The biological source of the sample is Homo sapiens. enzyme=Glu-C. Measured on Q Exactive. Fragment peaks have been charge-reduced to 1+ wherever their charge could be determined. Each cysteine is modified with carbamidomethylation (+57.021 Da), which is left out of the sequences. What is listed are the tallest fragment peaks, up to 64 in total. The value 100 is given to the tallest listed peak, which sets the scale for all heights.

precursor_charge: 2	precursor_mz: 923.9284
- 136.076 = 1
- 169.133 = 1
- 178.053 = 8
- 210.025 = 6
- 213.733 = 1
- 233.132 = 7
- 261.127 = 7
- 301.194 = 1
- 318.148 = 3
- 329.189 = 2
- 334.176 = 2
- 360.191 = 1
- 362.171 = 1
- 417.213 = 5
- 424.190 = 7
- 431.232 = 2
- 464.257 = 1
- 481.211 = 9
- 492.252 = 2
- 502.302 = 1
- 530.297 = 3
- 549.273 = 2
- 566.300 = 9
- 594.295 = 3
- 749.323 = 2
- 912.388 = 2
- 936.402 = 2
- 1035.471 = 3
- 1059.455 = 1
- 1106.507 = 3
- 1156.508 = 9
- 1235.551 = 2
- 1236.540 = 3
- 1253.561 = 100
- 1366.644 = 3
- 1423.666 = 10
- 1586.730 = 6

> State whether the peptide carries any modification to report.
Yes, this peptide carries oxidation on M1.

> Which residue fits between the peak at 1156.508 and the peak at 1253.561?
The gap is 97.053, which matches proline (P), residue mass 97.053.

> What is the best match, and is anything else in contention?
M[Oxidation]LYGLPPFYCRDVAE - firm

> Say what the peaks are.
136.076 is imm Y; 233.132 is a2+; 261.127 is b2+; 334.176 is int(LYG); 360.191 is b3-CH4SO+; 417.213 is b4-CH4SO+; 424.190 is b3+; 431.232 is int(YGLP); 481.211 is b4+; 530.297 is b5-CH4SO+; 566.300 is a5+; 594.295 is b5+; 749.323 is y6+; 912.388 is y7+; 1059.455 is y8+; 1156.508 is y9+; 1235.551 is y10-H2O+; 1236.540 is y10-NH3+; 1253.561 is y10+; 1366.644 is y11+; 1423.666 is y12+; 1586.730 is y13+

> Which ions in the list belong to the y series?
y6, y7, y8, y9, y10, y11, y12 and y13.

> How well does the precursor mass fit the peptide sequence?
Theoretical m/z = 923.9288, thus error = -0.4 ppm.

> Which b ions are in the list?
b2, b3, b4 and b5.

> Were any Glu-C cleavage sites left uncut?
It has none.